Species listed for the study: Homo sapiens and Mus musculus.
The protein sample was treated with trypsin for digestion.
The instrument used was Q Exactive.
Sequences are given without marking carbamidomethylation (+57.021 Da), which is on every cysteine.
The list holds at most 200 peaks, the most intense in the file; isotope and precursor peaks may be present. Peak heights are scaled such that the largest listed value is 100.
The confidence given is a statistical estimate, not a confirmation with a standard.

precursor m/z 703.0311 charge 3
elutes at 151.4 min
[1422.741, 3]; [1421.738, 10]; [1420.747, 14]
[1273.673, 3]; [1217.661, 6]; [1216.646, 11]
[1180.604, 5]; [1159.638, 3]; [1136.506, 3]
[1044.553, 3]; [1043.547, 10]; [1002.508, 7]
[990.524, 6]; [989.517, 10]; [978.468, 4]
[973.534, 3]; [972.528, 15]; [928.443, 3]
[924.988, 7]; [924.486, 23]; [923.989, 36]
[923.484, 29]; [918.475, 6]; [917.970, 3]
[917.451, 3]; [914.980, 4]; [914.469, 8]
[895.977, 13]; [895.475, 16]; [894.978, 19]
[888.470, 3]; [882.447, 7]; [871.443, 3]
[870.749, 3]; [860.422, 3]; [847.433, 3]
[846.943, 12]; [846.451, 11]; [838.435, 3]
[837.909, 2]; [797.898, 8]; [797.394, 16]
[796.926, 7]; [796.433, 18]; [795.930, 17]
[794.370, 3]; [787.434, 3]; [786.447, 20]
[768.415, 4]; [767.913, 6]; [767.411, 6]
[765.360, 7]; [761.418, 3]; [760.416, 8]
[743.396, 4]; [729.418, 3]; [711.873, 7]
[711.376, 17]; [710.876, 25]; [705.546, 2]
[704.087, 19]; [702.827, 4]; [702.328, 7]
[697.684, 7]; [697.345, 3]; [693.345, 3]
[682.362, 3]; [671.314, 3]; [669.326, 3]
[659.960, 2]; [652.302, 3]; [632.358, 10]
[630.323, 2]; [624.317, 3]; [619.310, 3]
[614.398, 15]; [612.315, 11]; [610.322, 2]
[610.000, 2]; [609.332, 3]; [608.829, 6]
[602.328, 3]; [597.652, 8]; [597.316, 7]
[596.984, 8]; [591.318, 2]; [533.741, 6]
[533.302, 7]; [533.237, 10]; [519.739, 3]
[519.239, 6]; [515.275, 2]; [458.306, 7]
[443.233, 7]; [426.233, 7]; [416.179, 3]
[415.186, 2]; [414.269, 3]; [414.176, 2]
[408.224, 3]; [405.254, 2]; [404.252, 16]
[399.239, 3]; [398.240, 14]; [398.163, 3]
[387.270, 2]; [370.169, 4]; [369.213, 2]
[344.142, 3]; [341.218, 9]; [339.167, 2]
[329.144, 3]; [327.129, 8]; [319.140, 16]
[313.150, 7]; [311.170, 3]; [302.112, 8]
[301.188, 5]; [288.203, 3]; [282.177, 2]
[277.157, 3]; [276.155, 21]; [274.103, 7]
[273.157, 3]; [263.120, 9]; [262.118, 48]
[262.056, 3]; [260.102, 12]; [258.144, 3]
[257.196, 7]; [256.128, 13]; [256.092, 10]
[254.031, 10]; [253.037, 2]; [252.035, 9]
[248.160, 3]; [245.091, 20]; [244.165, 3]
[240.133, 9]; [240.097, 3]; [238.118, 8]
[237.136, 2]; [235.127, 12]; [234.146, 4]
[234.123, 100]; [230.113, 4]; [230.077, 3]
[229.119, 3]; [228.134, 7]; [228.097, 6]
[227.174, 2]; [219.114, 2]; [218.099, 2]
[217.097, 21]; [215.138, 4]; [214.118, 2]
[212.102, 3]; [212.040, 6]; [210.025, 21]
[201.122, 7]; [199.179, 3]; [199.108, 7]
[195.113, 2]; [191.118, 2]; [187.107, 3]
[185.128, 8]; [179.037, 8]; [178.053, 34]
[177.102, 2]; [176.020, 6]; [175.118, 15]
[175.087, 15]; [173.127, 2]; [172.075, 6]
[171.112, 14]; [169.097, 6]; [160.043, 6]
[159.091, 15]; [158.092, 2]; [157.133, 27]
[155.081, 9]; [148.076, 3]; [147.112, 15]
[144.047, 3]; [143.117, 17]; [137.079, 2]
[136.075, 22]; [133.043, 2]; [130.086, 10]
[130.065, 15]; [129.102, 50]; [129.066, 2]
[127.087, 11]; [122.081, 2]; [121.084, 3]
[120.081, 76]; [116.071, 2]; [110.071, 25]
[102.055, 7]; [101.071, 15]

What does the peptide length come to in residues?
It contains 20 residues.

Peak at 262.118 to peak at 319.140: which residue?
The observed gap, 57.022, agrees with the residue mass of glycine (G), 57.021.

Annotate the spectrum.
276.16  y2 +KE
404.25  y3 +K
533.30  y4 +E
632.36  y5 +V
760.42  y6 +Q
888.47  y7 +Q
989.52  y8 +T
1159.64  y10 +GL
1216.65  y11 +G
608.83  y11(2+)
682.36  y12(2+) +F
1420.75  y13 +G
710.88  y13(2+)
767.41  y14(2+) +I
795.93  y15(2+) +G
846.45  y16(2+) +T
894.98  y17(2+) +P
596.98  y17(3+)
923.48  y18(2+) +G
262.12  b2 +NF
319.14  b3 +G
258.14  y2-H2O
515.28  y4-H2O
743.40  y6-NH3
871.44  y7-NH3
914.47  y18-H2O(2+)
245.09  b2-NH3
302.11  b3-NH3
669.33  b7-H2O
234.12  a2
697.35  p-NH3(3+)
228.13  internal GIG
238.12  internal GPT-H2O
256.13  internal GPT
313.15  internal GPTG
369.21  internal PTGI
426.23  internal PTGIG
101.07  imm Q
102.06  imm E
120.08  imm F
121.08  imm F 13C
235.13  a2 13C
263.12  b2 13C
277.16  y2 13C
405.25  y3 13C
597.32  y17(3+) 13C
597.65  y17(3+) 13C2
609.33  y11(2+) 13C
711.38  y13(2+) 13C
711.87  y13(2+) 13C2
761.42  y6 13C
767.91  y14(2+) 13C
768.42  y14(2+) 13C2
796.43  y15(2+) 13C
895.48  y17(2+) 13C
895.98  y17(2+) 13C2
923.99  y18(2+) 13C
924.49  y18(2+) 13C2
924.99  y18(2+) 13C3
990.52  y8 13C

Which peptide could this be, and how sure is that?
NFGPTGIGFGGLTQQVEKKE
Match probability: 0.99
Likely co-fragmented peptide: DGTAAVHFEHAWGDGVAVLR/3 at m/z 703.35, with y1 175.12, b3 274.10, y2 288.20, y3 387.27, b5 416.18, y4 458.31, y6 614.40, b7 652.30, y8 786.45, y9 972.53, b11 1136.51